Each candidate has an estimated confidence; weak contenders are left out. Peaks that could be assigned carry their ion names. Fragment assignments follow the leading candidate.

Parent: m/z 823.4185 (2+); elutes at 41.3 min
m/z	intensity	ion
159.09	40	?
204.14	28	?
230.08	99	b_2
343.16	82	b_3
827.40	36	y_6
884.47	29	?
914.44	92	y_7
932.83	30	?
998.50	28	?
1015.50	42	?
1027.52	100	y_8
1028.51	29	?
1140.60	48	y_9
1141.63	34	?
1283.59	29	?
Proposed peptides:
- DNLYILSYDNFLR	0.99
PTMs: none | Chemical formula: C76H112N18O23 | Theoretical neutral mass: 1644.8148 Da | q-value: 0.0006 | Neutral mass: 1644.822 Da

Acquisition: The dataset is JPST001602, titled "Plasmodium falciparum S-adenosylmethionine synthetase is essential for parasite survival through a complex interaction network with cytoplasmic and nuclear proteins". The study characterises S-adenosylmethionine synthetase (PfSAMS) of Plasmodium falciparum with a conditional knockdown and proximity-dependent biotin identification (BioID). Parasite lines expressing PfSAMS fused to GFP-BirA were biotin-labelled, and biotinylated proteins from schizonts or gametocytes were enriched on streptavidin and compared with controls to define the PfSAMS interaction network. Sample conditions: organism: Plasmodium falciparum; strain: NF54; extract: streptavidin pull-down of biotinylated proteins; method: nanoLC-MS/MS Orbitrap Exploris 480 DDA positive mode. Protease used: trypsin. The peptide ions were fragmented by HCD.